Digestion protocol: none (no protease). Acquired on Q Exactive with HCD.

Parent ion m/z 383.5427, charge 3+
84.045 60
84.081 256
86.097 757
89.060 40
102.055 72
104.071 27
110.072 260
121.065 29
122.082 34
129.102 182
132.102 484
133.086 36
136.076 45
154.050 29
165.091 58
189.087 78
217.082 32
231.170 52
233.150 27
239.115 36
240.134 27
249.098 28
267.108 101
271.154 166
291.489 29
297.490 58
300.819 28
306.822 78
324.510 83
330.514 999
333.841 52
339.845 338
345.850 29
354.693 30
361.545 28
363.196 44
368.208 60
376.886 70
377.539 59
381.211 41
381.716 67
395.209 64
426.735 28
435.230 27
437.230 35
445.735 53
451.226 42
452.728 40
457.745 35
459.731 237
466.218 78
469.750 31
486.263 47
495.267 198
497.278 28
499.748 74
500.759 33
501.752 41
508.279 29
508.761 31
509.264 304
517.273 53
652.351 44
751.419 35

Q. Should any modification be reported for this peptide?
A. The answer is no.

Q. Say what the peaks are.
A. 132.102 y1 | 231.170 y2 | 267.108 b2 | 652.351 b5 | 395.209 b6++ | 459.731 b7++ | 509.264 b8++ | 240.134 y4-H2O++ | 249.098 b2-H2O | 239.115 a2 | 377.539 prec-H2O+++ | 84.045 imm. E-H2O | 84.081 imm. K-NH3 | 86.097 imm. L/I | 102.055 imm. E | 110.072 imm. H

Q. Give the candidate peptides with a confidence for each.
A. HETKRHEVL (prob. 98%)

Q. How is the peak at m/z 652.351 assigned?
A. mz=652.351; ion=b5; description=the first 5 residues (HETKR), charge 1+

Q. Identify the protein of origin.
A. Rab-like protein 3 (RABL3, Q5HYI8), residues 153 to 161.